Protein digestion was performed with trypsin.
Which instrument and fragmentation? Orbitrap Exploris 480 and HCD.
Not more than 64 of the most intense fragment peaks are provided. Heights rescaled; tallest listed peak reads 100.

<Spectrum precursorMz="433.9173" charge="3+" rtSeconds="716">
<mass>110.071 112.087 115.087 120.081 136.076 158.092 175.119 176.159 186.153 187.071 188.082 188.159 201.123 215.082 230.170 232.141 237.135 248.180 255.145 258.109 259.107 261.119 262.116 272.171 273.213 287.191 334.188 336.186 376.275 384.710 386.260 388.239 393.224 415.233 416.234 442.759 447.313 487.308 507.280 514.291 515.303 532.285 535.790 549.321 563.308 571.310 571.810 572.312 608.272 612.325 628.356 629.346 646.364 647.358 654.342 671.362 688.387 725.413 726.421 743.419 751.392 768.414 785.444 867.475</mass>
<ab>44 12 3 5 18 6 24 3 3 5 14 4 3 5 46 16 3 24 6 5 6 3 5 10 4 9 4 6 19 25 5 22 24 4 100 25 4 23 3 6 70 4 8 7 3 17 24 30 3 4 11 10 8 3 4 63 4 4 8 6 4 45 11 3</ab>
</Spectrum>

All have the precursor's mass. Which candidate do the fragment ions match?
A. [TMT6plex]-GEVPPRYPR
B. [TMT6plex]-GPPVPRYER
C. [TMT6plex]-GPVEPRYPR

A, i.e. [TMT6plex]-GEVPPRYPR. Matched ions (b and y): 10 for A, 4 for B and 6 for C.

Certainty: near certain
Ion assignments:
175.12,y1
272.17,y2
688.39,y5
785.44,y6
393.22,y6^2+
442.76,y7^2+
507.28,y8^2+
287.19,b1
416.23,b2
515.30,b3
158.09,y1-17
255.15,y2-17
671.36,y5-17
336.19,y5-17^2+
768.41,y6-17
384.71,y6-17^2+
867.48,y7-17
388.24,a2
487.31,a3
112.09,immonium R-17
136.08,immonium Y
230.17,cleaved tag